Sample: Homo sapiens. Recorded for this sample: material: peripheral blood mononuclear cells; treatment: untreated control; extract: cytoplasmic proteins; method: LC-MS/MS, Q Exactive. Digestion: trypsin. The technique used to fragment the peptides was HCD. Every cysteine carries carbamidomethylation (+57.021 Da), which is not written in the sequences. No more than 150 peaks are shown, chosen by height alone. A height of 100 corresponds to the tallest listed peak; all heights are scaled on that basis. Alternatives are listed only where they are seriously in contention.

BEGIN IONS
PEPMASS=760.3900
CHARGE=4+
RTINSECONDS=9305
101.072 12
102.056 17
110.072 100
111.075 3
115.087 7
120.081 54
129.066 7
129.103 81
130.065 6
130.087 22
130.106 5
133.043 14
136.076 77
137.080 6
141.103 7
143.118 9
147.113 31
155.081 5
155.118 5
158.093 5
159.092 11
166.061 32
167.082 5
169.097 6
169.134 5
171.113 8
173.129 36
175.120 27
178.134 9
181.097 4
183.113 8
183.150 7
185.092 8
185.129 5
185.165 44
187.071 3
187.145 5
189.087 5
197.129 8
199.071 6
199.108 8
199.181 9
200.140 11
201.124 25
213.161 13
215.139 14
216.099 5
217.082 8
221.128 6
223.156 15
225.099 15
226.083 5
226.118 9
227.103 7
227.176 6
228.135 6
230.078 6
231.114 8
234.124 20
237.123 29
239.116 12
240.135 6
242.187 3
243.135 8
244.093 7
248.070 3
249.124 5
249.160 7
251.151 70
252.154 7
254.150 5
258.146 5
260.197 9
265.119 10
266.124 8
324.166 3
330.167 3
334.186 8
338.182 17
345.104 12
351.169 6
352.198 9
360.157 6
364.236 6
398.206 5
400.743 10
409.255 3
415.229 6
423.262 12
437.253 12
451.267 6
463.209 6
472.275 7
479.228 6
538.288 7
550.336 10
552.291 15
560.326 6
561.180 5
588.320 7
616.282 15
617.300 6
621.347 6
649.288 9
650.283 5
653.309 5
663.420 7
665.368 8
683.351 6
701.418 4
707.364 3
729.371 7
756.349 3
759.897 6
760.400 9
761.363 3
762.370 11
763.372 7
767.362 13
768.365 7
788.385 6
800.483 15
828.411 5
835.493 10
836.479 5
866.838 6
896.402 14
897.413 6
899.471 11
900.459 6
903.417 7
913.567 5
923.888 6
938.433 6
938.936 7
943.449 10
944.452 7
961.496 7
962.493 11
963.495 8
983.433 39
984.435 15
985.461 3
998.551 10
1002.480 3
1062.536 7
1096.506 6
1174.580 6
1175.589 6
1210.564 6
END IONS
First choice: IVSHLLHLVDN(+0.98)KESLENISENDDYLK, weak, 60%; alternatively IVSHLLHLVDNKESLENISENDDYLK as its M+1 isotope, very weak, 30%; alternatively IVSHLLHLVDNKESLEN(+0.98)ISENDDYLK, very weak, 10%
Protein match: Baculoviral IAP repeat-containing protein 1 (NAIP, Q13075)
Residues: 807-832
Neutral mass: 3037.531 Da
Assignments (best match): 147.113 y1 | 260.197 y2 | 423.262 y3 | 538.288 y4 | 653.309 y5 | 767.362 y6 | 896.402 y7 | 983.433 y8 | 1210.564 y10 | 213.161 b2 | 437.253 b4 | 550.336 b5 | 663.420 b6 | 800.483 b7 | 400.743 b7^2+ | 913.567 b8 | 129.103 y1-H2O | 130.087 y1-NH3 | 242.187 y2-H2O | 185.165 a2 | 409.255 a4 | 324.166 internal VSH | 330.167 internal ESL | 338.182 internal SHL | 345.104 internal NDD | 364.236 internal HLL | 451.267 internal SHLL | 102.056 imm E | 110.072 imm H | 136.076 imm Y | 111.075 imm H isotope | 130.106 y1-H2O isotope | 137.080 imm Y isotope | 768.365 y6 isotope | 897.413 y7 isotope | 984.435 y8 isotope